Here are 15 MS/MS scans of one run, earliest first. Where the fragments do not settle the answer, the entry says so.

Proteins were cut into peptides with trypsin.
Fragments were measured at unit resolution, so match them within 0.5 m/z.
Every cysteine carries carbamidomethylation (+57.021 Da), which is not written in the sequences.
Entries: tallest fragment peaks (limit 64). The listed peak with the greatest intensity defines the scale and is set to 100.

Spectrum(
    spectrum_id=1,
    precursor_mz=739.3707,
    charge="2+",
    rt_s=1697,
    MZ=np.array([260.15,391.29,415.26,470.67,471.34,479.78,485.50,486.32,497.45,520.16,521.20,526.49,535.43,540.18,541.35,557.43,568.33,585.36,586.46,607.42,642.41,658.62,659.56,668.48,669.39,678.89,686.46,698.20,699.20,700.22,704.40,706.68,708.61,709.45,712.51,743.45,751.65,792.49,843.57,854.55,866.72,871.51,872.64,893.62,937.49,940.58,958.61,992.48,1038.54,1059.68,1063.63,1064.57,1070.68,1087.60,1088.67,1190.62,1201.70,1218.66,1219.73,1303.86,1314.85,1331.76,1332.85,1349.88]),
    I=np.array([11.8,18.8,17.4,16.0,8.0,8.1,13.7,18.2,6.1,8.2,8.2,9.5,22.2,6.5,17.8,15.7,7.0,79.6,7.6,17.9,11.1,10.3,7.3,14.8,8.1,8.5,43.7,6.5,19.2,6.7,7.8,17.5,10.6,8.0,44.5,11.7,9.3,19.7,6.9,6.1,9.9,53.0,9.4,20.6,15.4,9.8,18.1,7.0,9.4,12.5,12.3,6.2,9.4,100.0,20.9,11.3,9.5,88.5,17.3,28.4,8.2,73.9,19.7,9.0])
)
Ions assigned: none
Best hit: unassigned
Precursor neutral mass: 1476.727 Da

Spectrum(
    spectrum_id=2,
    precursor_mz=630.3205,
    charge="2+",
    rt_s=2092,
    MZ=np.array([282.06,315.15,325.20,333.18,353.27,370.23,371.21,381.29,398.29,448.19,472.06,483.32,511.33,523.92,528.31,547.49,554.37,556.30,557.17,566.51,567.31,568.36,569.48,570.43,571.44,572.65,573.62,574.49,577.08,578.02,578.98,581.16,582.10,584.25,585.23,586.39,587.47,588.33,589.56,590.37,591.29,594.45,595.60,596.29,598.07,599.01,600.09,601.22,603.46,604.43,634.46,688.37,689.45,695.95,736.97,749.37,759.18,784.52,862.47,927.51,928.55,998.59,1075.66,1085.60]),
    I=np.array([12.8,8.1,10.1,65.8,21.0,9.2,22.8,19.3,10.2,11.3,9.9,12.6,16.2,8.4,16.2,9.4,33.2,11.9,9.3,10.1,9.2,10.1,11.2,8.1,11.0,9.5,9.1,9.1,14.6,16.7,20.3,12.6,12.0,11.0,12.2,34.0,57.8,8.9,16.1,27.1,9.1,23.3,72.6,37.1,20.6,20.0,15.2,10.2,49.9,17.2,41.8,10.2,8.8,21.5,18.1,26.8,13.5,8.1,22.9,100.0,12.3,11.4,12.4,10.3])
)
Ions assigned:
  333.18 y3 +ASR
  448.19 y4 +D
  634.46 y6 +SV
  749.37 y7 +D
  862.47 y8 +I
  1075.66 y11 +GGV
  398.29 b4
  511.33 b5 +I
  927.51 b9
  998.59 b10 +A
  1085.60 b11 +S
  282.06 b3-NH3
  381.29 b4-NH3
  370.23 a4
  483.32 a5
  928.55 b9 isotope
Best hit: (+27.99)-RGGVIDSVDASR, fairly high, 85%
Precursor neutral mass: 1258.626 Da

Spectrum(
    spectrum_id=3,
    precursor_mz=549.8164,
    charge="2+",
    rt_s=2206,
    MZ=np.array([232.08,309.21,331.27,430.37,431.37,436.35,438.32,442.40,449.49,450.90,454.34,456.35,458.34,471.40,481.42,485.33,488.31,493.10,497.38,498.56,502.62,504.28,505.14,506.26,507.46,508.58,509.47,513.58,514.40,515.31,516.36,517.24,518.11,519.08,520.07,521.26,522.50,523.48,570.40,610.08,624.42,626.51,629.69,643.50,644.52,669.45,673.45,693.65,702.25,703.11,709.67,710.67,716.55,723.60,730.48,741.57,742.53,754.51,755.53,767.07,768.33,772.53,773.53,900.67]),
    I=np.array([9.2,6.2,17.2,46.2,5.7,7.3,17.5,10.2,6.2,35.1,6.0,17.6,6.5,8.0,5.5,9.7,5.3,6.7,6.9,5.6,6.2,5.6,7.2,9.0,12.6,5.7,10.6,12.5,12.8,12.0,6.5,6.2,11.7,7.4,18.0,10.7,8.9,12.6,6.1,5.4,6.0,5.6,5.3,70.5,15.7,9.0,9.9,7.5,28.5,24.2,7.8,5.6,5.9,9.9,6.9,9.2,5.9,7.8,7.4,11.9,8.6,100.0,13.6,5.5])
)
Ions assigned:
  232.08 y2 +GR
  331.27 y3 +V
  430.37 y4 +V
  643.50 y6 +NV
  772.53 y7 +E
  900.67 y8 +K
  450.90 y8^2+
  507.46 y9^2+ +L
  456.35 b4
  570.40 b5 +N
  669.45 b6 +V
  626.51 y6-NH3
  754.51 y7-H2O
  309.21 b3-H2O
  438.32 b4-H2O
  431.37 y4 isotope
  644.52 y6 isotope
  773.53 y7 isotope
Best hit: (+27.99)-GLKENVVVGR, fairly high, 85%
Precursor neutral mass: 1097.618 Da

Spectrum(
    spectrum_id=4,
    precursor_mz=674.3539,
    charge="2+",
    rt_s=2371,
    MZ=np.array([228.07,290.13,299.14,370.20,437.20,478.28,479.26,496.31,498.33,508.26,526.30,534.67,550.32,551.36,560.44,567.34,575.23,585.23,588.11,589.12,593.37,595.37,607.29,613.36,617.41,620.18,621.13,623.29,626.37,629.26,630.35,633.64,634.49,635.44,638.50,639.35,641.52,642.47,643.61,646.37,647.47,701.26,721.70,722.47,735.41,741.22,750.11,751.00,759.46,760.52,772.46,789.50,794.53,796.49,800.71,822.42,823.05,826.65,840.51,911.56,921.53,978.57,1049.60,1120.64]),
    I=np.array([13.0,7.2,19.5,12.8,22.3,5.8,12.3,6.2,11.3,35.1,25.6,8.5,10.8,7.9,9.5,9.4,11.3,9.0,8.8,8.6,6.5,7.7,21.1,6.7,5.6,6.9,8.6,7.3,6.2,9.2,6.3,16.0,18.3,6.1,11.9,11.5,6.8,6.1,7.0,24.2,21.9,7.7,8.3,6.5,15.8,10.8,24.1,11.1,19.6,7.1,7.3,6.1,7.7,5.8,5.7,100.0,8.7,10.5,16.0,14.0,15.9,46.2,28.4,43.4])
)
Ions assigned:
  290.13 y2 +DR
  437.20 y3 +F
  508.26 y4 +A
  607.29 y5 +V
  735.41 y6 +Q
  822.42 y7 +S
  921.53 y8 +V
  978.57 y9 +G
  1049.60 y10 +A
  1120.64 y11 +A
  228.07 b2 +AK(+27.99)
  299.14 b3 +A
  370.20 b4 +A
  526.30 b6 +GV
  613.36 b7 +S
  840.51 b9 +QV
  911.56 b10 +A
  595.37 b7-H2O
  498.33 a6
Best hit: AK(+27.99)AAGVSQVAFDR, medium, 80%; (+27.99)-AKAAGVSQVAFDR, very low, 5%
Same sequence; the site is what is uncertain.
Precursor neutral mass: 1346.693 Da

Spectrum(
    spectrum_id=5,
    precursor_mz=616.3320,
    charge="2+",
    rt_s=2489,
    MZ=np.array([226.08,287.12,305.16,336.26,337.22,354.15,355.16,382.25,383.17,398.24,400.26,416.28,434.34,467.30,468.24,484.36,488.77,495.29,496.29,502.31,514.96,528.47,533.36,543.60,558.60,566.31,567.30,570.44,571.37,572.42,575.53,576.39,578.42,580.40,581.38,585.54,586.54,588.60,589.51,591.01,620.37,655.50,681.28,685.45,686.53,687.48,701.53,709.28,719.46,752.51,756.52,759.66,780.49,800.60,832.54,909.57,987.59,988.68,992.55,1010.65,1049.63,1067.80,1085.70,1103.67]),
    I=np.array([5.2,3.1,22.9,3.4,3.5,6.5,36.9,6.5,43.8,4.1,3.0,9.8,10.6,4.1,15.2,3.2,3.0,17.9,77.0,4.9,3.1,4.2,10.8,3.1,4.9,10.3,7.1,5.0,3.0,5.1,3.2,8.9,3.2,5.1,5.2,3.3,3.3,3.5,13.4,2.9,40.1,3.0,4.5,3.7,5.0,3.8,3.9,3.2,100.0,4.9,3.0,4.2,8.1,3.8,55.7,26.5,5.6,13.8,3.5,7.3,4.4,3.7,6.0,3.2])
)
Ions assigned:
  305.16 y3 +TGK
  434.34 y4 +E
  533.36 y5 +V
  620.37 y6 +S
  719.46 y7 +V
  832.54 y8 +L
  988.68 y10 +GV
  1103.67 y11 +N(+0.98)
  400.26 b4
  416.28 y4-H2O
  701.53 y7-H2O
  226.08 b2-H2O
  382.25 b4-H2O
  383.17 b4-NH3
  495.29 b5-H2O
  496.29 b5-NH3
  780.49 b8-H2O
  909.57 b9-H2O
  1010.65 b10-H2O
Best hit: QN(+0.98)GVLVSVETGK, high, 98%
Precursor neutral mass: 1230.649 Da

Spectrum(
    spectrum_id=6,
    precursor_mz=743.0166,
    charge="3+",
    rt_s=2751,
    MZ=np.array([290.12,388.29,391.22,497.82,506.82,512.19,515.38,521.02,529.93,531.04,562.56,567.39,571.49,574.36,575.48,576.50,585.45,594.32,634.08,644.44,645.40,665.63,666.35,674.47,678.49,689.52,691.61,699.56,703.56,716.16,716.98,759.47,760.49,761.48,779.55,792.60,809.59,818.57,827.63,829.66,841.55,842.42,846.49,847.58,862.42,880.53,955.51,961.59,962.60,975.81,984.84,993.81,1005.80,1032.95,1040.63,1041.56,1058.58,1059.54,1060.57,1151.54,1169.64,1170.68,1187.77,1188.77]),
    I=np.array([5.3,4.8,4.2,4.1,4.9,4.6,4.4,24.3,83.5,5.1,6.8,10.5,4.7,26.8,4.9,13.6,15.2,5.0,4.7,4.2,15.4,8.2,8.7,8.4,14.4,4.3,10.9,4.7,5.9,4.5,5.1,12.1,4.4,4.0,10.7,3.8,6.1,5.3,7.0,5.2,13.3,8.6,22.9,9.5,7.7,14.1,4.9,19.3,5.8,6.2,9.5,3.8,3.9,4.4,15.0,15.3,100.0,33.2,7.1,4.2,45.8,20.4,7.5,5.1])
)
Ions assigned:
  388.29 y3 +QLK
  574.36 y4 +W
  645.40 y5 +A
  759.47 y6 +N
  846.49 y7 +S
  961.59 y8 +N(+0.98)
  1058.58 y9 +P
  529.93 y9^2+
  1187.77 y10 +E
  594.32 y10^2+
  674.47 y11^2+ +C
  515.38 b5
  678.49 b6 +Y
  779.55 b7 +T
  880.53 b8 +T
  1169.64 b10 +CE
  634.08 b11^2+ +P
  691.61 b12^2+ +N(+0.98)
  827.63 b15^2+ +SNA
  862.42 b8-H2O
  1151.54 b10-H2O
  576.50 b10-H2O^2+
  521.02 b9^2+ or y9-H2O^2+
  585.45 b10^2+ or y10-H2O^2+
  984.84 b17^2+ or y17-H2O^2+
  1040.63 b9 or y9-H2O
  575.48 y4 isotope
  760.49 y6 isotope
  847.58 y7 isotope
  962.60 y8 isotope
  1059.54 y9 isotope
  1170.68 b10 isotope
  1188.77 y10 isotope
Best hit: LKDGTYTTCEPN(+0.98)SNAWQLK, medium, 80%; LKDGTYTTCEPNSN(+0.98)AWQLK, very low, 15%
Same sequence; the site is what is uncertain.
Precursor neutral mass: 2226.028 Da

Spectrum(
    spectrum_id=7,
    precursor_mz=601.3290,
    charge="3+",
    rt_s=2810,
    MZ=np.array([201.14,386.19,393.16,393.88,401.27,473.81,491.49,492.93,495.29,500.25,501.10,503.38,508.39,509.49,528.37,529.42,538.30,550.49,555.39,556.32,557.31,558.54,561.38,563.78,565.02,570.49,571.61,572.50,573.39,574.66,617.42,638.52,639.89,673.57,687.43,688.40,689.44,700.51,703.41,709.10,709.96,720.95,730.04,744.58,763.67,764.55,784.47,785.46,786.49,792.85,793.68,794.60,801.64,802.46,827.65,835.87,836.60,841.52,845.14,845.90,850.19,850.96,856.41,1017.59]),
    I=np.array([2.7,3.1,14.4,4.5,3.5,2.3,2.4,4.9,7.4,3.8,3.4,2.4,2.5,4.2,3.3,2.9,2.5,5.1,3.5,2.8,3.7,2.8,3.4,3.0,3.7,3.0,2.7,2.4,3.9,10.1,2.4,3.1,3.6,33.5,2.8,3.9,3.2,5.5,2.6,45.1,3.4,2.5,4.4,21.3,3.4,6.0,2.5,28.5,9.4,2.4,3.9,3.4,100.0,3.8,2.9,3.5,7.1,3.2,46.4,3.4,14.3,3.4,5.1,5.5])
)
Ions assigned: none
Best hit: not identified
Precursor neutral mass: 1800.965 Da

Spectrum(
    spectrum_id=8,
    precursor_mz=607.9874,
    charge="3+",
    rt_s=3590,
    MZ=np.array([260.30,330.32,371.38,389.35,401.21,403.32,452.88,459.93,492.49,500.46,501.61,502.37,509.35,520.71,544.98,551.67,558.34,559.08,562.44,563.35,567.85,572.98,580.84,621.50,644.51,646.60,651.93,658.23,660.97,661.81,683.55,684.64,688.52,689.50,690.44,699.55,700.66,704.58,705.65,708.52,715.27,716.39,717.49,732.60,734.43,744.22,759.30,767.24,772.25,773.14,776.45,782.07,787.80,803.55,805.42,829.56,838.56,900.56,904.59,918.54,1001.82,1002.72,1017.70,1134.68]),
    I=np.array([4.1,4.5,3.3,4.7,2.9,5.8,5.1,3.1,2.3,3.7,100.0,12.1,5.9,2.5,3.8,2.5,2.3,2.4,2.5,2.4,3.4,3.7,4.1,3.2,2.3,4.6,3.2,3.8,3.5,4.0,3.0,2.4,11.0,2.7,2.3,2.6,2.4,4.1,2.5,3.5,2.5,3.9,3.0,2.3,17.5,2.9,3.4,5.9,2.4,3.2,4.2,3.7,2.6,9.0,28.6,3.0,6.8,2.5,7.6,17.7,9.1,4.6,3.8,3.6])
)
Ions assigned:
  260.30 y2 +IK
  389.35 y3 +E
  502.37 y4 +L
  688.52 y6 +VS
  803.55 y7 +D
  918.54 y8 +D
  459.93 y8^2+
  1017.70 y9 +V
  509.35 y9^2+
  544.98 y10^2+ +A
  734.43 b6
  805.42 b7 +A
  904.59 b8 +V
  452.88 b8^2+
  1134.68 b10 +DD
  567.85 b10^2+
  660.97 b12^2+ +VS
  782.07 b14^2+ +LE
  501.61 b9-H2O^2+
  689.50 y6 isotope
Best hit: KFD(+14.02)ETVAVDDVSLEIK, low, 45%; K(+14.02)FDETVAVDDVSLEIK, very low, 25%; KFDE(+14.02)TVAVDDVSLEIK, very low, 15%
Same sequence; the site is what is uncertain.
Precursor neutral mass: 1820.940 Da

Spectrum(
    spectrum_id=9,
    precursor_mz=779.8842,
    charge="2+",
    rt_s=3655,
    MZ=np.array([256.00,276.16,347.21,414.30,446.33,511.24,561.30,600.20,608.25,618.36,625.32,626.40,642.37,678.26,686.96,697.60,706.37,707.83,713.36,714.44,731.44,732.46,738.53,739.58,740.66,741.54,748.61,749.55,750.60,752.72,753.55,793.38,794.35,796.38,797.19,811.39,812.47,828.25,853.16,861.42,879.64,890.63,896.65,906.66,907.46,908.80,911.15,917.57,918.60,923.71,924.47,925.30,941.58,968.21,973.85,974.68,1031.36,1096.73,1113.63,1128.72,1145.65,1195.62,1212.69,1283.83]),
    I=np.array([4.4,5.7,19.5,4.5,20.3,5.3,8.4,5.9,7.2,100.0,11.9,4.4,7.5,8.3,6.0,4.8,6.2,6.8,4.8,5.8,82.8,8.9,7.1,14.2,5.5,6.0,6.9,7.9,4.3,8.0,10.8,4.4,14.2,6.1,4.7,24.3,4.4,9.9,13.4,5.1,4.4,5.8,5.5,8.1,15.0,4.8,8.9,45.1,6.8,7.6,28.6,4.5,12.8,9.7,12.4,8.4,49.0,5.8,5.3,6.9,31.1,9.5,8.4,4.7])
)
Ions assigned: none
Best hit: no peptide assigned
Precursor neutral mass: 1557.754 Da

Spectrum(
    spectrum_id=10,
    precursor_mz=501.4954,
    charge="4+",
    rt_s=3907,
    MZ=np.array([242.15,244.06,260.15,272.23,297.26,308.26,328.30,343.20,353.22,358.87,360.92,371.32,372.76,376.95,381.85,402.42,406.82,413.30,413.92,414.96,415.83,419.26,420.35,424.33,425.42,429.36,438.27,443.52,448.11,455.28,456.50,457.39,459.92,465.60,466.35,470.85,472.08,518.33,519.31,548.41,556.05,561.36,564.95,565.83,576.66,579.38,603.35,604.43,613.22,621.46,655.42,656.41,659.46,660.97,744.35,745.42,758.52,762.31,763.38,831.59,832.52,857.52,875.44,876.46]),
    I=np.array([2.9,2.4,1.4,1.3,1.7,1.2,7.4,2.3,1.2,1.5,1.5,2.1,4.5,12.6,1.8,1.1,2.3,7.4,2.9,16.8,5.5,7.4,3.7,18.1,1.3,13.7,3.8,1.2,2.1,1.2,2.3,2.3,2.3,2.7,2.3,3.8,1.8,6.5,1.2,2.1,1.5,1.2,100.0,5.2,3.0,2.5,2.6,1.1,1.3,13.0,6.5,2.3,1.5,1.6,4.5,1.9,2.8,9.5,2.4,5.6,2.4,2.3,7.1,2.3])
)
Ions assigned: none
Best hit: unassigned
Precursor neutral mass: 2001.952 Da

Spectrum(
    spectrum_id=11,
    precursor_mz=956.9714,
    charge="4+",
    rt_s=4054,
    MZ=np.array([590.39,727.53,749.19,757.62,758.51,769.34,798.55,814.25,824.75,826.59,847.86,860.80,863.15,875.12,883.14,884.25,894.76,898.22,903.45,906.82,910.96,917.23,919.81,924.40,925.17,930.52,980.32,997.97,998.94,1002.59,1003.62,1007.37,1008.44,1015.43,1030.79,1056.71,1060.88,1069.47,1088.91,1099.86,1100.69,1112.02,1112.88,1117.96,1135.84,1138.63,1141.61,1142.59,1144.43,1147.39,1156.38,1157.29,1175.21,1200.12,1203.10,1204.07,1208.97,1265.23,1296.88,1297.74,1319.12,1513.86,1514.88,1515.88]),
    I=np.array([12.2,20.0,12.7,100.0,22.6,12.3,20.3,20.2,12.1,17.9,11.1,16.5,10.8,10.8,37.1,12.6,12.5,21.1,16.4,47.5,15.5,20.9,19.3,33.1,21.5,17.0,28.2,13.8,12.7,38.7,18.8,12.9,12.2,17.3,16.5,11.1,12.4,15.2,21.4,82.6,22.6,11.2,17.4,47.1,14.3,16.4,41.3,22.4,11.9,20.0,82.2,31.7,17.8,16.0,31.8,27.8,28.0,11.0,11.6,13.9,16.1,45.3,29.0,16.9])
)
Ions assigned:
  590.39 y6
  727.53 y7 +H
  798.55 y8 +A
  1002.59 y10 +GF
  1513.86 y15
  757.62 y15^2+
  814.25 y16^2+ +L
  906.82 y18^2+ +GQ
  980.32 y19^2+ +F
  1030.79 y20^2+ +T
  1144.43 y22^2+ +NL
  1088.91 y30^3+
  1117.96 y31^3+ +S
  1175.21 y33^3+ +TA
  1296.88 b12
  826.59 b15^2+ +LQN
  883.14 b16^2+ +L
  1007.37 b18^2+ +TF
  1099.86 b20^2+ +GQ
  1156.38 b21^2+ +L
  860.80 b24^3+ +PNG
  1319.12 b25^2+ +G
  1112.88 b31^3+
  1147.39 b21-H2O^2+
  1141.61 y32^3+ or b11-H2O
  1003.62 y10 isotope
  1514.88 y15 isotope
Best hit: AETTASGYIQHHLQNLTFGQLPNGGWGFAHTAAEAK via the M+1 peak, low, 60%; AETTASGYIQHHLQNLTFGQLPN(+0.98)GGWGFAHTAAEAK, very low, 30%
The 1 Da shift has two readings: isotope or deamidation.
Precursor neutral mass: 3823.856 Da (M+1 peak)

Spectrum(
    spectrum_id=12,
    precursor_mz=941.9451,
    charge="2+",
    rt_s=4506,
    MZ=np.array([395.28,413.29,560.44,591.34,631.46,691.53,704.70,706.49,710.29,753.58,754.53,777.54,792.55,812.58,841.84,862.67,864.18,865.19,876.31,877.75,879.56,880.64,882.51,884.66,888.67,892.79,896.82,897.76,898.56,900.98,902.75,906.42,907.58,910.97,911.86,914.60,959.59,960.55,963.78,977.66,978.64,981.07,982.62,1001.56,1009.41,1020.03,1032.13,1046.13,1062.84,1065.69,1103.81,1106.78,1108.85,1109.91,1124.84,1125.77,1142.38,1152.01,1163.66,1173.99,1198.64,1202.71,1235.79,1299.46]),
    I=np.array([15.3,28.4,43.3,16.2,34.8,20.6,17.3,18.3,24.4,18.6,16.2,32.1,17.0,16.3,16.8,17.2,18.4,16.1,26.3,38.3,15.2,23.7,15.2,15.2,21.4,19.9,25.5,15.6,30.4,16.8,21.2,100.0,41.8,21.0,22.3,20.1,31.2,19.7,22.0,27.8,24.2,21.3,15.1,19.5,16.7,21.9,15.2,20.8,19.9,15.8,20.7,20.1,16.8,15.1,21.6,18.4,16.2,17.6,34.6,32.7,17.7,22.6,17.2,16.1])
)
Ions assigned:
  591.34 y5
  906.42 y8 +SDL
  1124.84 y10 +FA
  413.29 b4
  560.44 b5 +F
  631.46 b6 +A
  395.28 b4-H2O
  959.59 b9-H2O
  977.66 y9 or b9
  907.58 y8 isotope
  960.55 b9-H2O isotope
  1125.77 y10 isotope
Best hit: (+27.99)-ELAAFAQFASDLDEATR, fairly high, 90%
Precursor neutral mass: 1881.876 Da

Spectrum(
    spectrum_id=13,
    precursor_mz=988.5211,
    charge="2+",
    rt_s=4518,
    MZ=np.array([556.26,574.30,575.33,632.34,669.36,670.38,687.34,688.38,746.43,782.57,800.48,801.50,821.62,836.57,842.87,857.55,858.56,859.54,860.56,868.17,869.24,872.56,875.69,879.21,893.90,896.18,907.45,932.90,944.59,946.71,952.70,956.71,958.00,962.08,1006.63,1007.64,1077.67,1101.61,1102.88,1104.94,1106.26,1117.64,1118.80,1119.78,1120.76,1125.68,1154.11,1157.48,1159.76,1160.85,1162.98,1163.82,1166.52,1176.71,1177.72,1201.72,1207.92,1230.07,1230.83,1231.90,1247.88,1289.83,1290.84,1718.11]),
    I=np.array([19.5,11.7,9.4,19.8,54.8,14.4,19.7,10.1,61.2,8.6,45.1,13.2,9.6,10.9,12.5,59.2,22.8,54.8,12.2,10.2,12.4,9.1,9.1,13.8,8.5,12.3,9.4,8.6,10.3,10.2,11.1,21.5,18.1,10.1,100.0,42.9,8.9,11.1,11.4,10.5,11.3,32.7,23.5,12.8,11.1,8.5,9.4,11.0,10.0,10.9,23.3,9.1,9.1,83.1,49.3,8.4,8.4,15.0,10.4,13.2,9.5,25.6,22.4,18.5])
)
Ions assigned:
  632.34 y5
  746.43 y6 +N
  859.54 y7 +L
  1006.63 y8 +F
  1176.71 y10 +GL
  1289.83 y11 +I
  574.30 b6
  687.34 b7 +L
  800.48 b8 +I
  857.55 b9 +G
  1117.64 b11 +LF
  556.26 b6-H2O
  669.36 b7-H2O
  782.57 b8-H2O
  688.38 b7 isotope
  801.50 b8 isotope
  858.56 b9 isotope
  860.56 y7 isotope
  1007.64 y8 isotope
  1118.80 b11 isotope
  1177.72 y10 isotope
  1290.84 y11 isotope
Best hit: (+27.99)-TSAAQSLIGLFLNDQELK, very low, 25%; TSAAQS(+27.99)LIGLFLNDQELK, very low, 5%
Same sequence; the site is what is uncertain.
Precursor neutral mass: 1975.028 Da

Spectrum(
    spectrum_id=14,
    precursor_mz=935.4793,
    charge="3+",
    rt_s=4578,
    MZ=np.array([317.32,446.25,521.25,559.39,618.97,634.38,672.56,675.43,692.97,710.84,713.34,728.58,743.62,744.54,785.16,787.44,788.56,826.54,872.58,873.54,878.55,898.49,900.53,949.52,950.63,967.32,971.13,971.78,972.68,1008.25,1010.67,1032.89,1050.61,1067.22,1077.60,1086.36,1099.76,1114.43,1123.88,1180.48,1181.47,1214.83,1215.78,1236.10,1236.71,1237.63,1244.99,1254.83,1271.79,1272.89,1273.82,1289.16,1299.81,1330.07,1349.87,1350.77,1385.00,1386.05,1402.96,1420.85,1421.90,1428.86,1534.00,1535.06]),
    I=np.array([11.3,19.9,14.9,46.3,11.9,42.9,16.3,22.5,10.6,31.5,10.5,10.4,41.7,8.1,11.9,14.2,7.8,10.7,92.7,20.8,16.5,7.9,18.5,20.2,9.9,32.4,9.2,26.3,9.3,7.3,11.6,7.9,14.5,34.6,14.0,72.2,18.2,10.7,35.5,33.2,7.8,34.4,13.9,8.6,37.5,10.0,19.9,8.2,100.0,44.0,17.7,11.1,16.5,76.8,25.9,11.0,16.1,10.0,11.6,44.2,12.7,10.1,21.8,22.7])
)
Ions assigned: none
Best hit: none found
Precursor neutral mass: 2803.416 Da

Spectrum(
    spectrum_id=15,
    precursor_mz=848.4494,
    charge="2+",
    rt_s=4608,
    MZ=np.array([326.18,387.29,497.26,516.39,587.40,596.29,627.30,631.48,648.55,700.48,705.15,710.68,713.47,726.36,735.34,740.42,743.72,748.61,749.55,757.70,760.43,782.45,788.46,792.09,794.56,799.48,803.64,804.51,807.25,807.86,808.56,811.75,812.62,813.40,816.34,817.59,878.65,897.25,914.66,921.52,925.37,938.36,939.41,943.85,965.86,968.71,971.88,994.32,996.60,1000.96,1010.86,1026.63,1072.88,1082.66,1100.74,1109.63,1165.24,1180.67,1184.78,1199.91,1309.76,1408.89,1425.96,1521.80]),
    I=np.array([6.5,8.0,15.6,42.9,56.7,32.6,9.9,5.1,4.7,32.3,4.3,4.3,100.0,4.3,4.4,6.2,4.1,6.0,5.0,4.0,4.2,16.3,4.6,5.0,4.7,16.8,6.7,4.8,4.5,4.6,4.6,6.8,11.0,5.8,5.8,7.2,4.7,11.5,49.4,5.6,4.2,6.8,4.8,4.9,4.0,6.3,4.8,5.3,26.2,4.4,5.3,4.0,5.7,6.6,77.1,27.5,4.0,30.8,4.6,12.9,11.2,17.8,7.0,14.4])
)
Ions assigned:
  387.29 y3 +VIR
  516.39 y4 +E
  587.40 y5 +A
  700.48 y6 +L
  799.48 y7 +V
  914.66 y8 +D
  1100.74 y9 +W
  1199.91 y10 +V
  1425.96 y12 +PE
  713.47 y12^2+
  497.26 b4
  596.29 b5 +V
  782.45 b6 +W
  897.25 b7 +D
  996.60 b8 +V
  1109.63 b9 +L
  1180.67 b10 +A
  1309.76 b11 +E
  1521.80 b13 +VI
  1082.66 y9-H2O
  1408.89 b12 or y12-NH3
Best hit: (+27.99)-ELPEVWDVLAEVIR, fairly high, 90%
Precursor neutral mass: 1694.884 Da